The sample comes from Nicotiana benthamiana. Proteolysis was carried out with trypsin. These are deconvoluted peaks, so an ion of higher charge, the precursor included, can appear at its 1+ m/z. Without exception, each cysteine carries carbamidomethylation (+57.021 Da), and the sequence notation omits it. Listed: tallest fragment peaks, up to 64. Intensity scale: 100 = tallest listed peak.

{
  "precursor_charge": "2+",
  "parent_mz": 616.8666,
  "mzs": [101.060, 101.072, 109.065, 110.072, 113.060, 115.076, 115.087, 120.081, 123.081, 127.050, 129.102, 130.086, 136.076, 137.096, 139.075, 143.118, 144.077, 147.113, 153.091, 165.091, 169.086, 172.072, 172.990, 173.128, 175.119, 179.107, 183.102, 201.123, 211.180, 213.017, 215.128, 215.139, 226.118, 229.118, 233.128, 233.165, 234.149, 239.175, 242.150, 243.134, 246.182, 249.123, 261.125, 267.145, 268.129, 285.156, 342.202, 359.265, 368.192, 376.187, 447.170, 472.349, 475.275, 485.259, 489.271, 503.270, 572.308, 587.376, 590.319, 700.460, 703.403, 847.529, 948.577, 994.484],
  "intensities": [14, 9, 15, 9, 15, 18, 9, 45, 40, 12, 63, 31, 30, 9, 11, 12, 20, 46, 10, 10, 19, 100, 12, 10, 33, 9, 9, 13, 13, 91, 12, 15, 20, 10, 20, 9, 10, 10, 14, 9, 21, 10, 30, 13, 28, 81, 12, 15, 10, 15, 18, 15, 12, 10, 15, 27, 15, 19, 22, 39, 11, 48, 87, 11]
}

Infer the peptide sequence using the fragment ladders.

Precursor record: m/z 616.8666 | charge 2+ | neutral mass 1231.719 Da.

y ions read from the C-terminal end; the starting point is water plus a proton (19.018):
y1 147.113: +128.095 = K
y2 246.182: +99.069 = V
y3 359.265: +113.083 = L/I
y4 472.349: +113.084 = L/I
y5 587.376: +115.027 = D
y6 700.460: +113.084 = L/I
y7 847.529: +147.069 = F
y8 948.577: +101.048 = T
What is left from the last y ion to MH+: 284.15 = a gap that fits Q + R (order open)

b series, N-terminal residue first, counted from a proton (1.007):
b2 172.072: +171.065 = a gap that fits G + N (order open)
b3 285.156: +113.084 = L/I

Combined: {171.065}LTFLDLLVK. These steps give only the mass of each gap. Mass does not tell L from I, so L stands for either.

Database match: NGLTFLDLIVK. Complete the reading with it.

171.065 = NG (calculated 171.064)
Its calculated mass is 1231.718 Da, and the precursor gives 1231.719.

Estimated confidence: 99%
Fragment matches: 172.072 = b2 | 948.577 = y8 | 285.156 = b3 | 129.102 = y1-H2O | 847.529 = y7 | 147.113 = y1 | 120.081 = imm F | 700.460 = y6 | 130.086 = y1-NH3 | 268.129 = b3-NH3 | 246.182 = y2 | 144.077 = a2 | 587.376 = y5 | 376.187 = int FLD | 489.271 = int FLDL | 215.139 = int LT | 472.349 = y4 | 359.265 = y3 | 267.145 = b3-H2O | 201.123 = int LD-CO | 342.202 = int LDL | 229.118 = int LD | 368.192 = b4-H2O | 249.123 = int TF